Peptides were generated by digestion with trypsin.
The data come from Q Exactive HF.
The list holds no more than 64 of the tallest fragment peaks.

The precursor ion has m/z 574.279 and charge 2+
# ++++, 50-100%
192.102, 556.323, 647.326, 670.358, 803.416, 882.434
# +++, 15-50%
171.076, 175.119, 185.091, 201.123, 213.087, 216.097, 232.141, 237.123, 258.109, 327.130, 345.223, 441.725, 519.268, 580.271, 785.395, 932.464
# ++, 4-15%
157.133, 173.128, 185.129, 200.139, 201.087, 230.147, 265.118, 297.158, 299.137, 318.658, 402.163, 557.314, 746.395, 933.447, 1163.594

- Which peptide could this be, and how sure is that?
  1. SGAEGVQC(pam)IGR | 0.90

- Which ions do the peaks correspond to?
  * 175.119 = y1
* 216.097 = b3
* 232.141 = y2
* 258.109 = int GAE
* 327.130 = b4-H2O
* 345.223 = y3
* 402.163 = b5
* 519.268 = y4
* 647.326 = y5
* 746.395 = y6
* 803.416 = y7
* 932.464 = y8

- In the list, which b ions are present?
  b3 and b5.